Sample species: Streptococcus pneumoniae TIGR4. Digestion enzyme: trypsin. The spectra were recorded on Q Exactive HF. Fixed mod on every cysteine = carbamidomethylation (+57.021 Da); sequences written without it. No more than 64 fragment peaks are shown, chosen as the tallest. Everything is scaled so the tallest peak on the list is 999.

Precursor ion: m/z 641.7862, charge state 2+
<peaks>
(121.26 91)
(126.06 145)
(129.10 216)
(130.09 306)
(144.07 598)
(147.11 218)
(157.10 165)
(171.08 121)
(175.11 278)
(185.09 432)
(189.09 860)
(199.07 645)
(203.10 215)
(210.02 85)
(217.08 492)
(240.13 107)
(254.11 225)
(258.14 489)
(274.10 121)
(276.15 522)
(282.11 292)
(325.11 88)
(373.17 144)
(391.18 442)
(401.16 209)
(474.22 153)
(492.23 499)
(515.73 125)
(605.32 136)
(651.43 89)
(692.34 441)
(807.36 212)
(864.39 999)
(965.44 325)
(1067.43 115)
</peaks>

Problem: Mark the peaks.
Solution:
y1+: 147.11
y2+: 276.15
y3+: 391.18
y4+: 492.23
y5+: 605.32
y6+: 692.34
y7+: 807.36
y8+: 864.39
y9+: 965.44
b2+: 217.08
y1-H2O+: 129.10
y1-NH3+: 130.09
y2-H2O+: 258.14
y3-H2O+: 373.17
y4-H2O+: 474.22
b2-H2O+: 199.07
b4-H2O+: 401.16
a2+: 189.09
internal TT-CO: 175.11
internal TT-H2O: 185.09
internal TT: 203.10
internal TGD: 274.10

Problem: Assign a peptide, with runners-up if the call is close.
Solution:
- DTTTGDSLTDEK [high, 99%]

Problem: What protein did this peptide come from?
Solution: Elongation factor G (fusA, P64022), residues 381 to 392.